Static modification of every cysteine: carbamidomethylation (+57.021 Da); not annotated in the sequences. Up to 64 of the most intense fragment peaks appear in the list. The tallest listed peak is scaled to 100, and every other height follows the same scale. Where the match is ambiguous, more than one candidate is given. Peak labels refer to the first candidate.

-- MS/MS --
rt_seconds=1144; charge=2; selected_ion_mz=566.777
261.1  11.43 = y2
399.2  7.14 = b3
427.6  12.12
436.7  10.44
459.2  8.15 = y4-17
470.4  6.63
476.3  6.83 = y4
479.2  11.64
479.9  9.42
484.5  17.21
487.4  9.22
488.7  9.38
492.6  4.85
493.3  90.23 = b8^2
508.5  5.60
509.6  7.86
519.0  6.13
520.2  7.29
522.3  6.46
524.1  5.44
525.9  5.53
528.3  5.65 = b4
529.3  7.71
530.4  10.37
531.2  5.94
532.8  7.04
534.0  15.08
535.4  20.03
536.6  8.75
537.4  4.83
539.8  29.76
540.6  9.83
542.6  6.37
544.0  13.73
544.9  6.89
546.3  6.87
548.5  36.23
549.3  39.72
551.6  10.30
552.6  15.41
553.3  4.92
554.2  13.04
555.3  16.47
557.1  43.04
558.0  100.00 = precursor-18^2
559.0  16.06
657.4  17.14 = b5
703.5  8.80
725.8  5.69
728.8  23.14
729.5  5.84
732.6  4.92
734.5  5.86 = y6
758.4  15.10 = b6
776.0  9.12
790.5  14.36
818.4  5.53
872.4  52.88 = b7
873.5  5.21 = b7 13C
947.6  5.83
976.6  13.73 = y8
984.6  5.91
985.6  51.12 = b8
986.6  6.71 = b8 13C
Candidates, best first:
#1 RIEEETNLE (99%)
Modifications: none
Explained intensity: 41%
Bonds covered: 7 of 8
Stretches of unproven order: I2-E3

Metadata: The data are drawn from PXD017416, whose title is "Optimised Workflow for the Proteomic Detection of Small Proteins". The sample derives from Bacillus subtilis subsp. subtilis str. 168. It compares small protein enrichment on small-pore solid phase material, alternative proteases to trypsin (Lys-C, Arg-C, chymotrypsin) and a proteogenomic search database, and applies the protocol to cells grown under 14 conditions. Sample details: strain: 168 trp+; material: cells (intracellular proteins); extract: Lys-C digest; method: LTQ Orbitrap Elite, CID. The protease here was trypsin. Ions fragmented via CID. Fragment tolerance: 0.5 m/z.